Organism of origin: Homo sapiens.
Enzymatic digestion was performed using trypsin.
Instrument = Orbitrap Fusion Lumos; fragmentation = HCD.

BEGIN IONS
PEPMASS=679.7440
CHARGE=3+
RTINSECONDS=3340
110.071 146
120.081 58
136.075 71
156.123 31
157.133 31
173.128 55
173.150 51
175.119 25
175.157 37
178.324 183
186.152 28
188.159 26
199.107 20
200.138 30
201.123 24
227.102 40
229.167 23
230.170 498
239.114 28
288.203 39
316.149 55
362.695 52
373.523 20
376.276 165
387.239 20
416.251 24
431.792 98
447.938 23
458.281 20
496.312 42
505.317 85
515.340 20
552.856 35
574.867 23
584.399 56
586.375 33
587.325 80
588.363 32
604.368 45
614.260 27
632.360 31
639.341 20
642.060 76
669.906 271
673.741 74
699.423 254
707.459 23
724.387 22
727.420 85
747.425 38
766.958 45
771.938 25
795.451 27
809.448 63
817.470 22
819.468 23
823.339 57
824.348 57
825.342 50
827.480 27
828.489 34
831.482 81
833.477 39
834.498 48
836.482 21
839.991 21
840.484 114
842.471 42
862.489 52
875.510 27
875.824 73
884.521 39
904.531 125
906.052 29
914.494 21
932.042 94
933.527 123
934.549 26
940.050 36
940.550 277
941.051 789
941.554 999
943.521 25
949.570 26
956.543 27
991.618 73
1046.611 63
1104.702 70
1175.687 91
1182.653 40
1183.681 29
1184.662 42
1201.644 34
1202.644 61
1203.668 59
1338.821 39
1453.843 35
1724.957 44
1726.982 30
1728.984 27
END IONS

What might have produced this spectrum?
[+42.0106]-ALK[+229.1629]DYALEK[+229.1629]EK[+229.1629]
Chance of being right: 99%

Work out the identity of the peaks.
imm(Y)	136.075
whole tag	230.170
y1	376.276
y3 2+	431.792
y4 2+	496.312
y2	505.317
y5 2+	552.856
b3	584.399
int LK[+229.1629]D	586.375
y9 3+	604.368
y10 3+	642.060
y7 2+	669.906
precursor-H2O 3+	673.741
b4	699.423
y8 2+	727.420
b9 2+	766.958
b10 2+	831.482
a5	834.498
b5	862.489
y9 2+	906.052
b6	933.527
y4	991.618
b7	1046.611
y5	1104.702
y8	1453.843